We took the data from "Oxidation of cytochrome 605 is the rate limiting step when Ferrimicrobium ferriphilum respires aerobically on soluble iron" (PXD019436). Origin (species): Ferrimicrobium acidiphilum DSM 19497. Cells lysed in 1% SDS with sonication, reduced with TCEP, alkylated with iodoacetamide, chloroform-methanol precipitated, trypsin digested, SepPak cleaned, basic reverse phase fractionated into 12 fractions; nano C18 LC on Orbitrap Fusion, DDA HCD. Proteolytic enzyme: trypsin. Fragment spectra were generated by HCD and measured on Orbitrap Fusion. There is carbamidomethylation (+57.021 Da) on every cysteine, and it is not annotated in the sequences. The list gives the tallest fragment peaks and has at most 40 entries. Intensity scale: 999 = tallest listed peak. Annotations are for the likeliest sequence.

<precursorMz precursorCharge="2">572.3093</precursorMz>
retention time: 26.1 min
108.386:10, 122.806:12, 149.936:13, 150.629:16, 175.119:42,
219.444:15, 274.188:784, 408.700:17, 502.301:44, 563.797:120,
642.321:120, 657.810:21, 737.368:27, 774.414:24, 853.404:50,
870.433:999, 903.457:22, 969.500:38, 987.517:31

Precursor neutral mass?
In daltons, 1142.604, from (m/z − 1.00728) × 2.

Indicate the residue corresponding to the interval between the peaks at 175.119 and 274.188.
The gap comes to 99.069. The residue that fits is valine (V), residue mass 99.068.

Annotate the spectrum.
175.12,y1 +R
274.19,y2 +V
502.30,y4 +LD
987.52,y8
642.32,b5
870.43,b7 +LD
969.50,b8 +V
853.40,b7-NH3
563.80,precursor-NH3++

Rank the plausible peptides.
REQIDLDVR (secure)

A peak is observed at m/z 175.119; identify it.
The identity of the m/z 175.119 peak is y1: the last residue (R), charge 1+.

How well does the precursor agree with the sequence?
We calculate m/z 572.3095, so the error is -0.3 ppm.

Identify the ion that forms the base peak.
Assignment for m/z 870.433: b7, i.e. the first 7 residues (REQIDLD), charge 1+.

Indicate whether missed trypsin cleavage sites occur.
Cleavage did not occur after R1; the total is 1.